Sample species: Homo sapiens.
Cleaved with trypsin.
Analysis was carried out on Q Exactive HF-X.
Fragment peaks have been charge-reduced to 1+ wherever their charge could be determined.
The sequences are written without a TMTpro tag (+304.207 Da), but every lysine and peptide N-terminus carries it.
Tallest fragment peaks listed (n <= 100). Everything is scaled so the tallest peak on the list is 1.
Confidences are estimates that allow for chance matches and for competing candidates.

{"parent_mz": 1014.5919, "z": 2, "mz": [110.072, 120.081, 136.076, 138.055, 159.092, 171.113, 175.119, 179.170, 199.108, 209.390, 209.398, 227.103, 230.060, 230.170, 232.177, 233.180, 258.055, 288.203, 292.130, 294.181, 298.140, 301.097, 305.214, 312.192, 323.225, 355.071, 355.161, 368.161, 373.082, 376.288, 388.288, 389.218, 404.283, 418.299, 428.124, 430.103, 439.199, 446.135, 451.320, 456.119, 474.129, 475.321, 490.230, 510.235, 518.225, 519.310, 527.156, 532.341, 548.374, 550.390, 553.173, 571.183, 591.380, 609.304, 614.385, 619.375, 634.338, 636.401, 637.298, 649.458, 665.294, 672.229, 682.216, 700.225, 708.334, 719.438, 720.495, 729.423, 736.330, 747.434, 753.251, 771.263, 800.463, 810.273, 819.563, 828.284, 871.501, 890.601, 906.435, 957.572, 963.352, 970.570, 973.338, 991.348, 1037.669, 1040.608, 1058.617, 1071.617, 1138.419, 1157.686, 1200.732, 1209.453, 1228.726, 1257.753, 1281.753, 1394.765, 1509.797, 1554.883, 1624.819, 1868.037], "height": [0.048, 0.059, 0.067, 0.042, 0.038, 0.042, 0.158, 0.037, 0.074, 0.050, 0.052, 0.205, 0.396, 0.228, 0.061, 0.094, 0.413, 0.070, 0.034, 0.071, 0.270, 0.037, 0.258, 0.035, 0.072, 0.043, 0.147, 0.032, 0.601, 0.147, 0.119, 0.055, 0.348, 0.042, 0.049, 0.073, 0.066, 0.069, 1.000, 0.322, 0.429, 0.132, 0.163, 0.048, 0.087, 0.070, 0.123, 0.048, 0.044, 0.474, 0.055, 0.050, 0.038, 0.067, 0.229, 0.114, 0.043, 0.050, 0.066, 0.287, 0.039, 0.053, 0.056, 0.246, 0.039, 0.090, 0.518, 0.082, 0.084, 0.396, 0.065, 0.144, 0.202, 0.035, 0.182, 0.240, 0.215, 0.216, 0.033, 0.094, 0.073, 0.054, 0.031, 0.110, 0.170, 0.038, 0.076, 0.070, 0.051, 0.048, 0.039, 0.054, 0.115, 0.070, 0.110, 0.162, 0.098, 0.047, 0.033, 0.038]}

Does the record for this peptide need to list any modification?
No, none.

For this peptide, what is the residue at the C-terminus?
K, that is, lysine.

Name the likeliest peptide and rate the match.
VAGSQPITVAWYK
Assignment confidence: 99%

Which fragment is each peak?
m/z 136.076: Y immonium
m/z 159.092: W immonium
m/z 294.181: int PIT-H2O
m/z 305.214: intact tag
m/z 312.192: int PIT
m/z 376.288: a1
m/z 404.283: b1
m/z 451.320: y1
m/z 475.321: b2
m/z 532.341: b3
m/z 591.380: a4
m/z 614.385: y2
m/z 619.375: b4
m/z 719.438: a5
m/z 729.423: b5-H2O
m/z 747.434: b5
m/z 800.463: y3
m/z 871.501: y4
m/z 957.572: b7
m/z 970.570: y5
m/z 1040.608: b8-H2O
m/z 1058.617: b8
m/z 1071.617: y6
m/z 1157.686: b9
m/z 1200.732: a10
m/z 1228.726: b10
m/z 1281.753: y8

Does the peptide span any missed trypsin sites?
Missed sites: 0.

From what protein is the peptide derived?
Titin (TTN, Q8WZ42), residues 9200 to 9212.

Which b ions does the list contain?
b1, b2, b3, b4, b5, b7, b8, b9 and b10.

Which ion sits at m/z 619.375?
For m/z 619.375, the assignment is b4: the first 4 residues (VAGS), charge 1+.